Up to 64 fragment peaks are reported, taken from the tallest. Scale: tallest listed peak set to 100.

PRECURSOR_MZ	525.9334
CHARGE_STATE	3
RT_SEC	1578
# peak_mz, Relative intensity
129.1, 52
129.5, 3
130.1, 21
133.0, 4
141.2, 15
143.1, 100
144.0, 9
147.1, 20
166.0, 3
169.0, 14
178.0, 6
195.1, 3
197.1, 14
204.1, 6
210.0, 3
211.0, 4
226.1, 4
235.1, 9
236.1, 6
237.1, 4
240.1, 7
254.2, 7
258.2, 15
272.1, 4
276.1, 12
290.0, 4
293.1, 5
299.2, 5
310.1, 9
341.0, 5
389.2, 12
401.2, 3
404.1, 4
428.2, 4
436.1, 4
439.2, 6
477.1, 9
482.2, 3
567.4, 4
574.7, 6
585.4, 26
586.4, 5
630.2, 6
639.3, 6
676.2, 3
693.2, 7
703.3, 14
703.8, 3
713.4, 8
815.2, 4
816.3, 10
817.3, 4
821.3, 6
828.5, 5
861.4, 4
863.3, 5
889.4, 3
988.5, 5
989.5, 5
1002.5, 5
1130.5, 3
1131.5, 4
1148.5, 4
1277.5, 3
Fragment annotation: 147.1 = y1 +K | 276.1 = y2 +E | 389.2 = y3 +L | 195.1 = y3²⁺ | 585.4 = y5 +PV | 293.1 = y5²⁺ | 713.4 = y6 +K | 828.5 = y7 +D | 988.5 = y8 +C[+57.0215] | 1148.5 = y9 +C[+57.0215] | 574.7 = y9²⁺ | 1277.5 = y10 +E | 639.3 = y10²⁺ | 703.3 = y11²⁺ +K | 299.2 = b2 +[+57.0215]-LK | 428.2 = b3 +E | 863.3 = b6 +C[+57.0215]C[+57.0215]D | 129.1 = y1-H2O | 258.2 = y2-H2O | 567.4 = y5-H2O | 1130.5 = y9-H2O | 1131.5 = y9-NH3 | 141.2 = b2-H2O²⁺ | 143.1 = a1 | 586.4 = y5+i
ID: [+57.0215]-LKEC[+57.0215]C[+57.0215]DKPVLEK
Conf.: 0.85
Formula: C66H114N18O22S2
Calculated mass: 1574.7797 Da
Precursor mass error: -0.8 ppm
Cleavages seen: 10 of 11
Order taken from the database: P8-V9

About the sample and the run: Digested with trypsin. Note that fragmentation was by HCD. Fragments were measured at unit resolution, so match them within 0.5 m/z.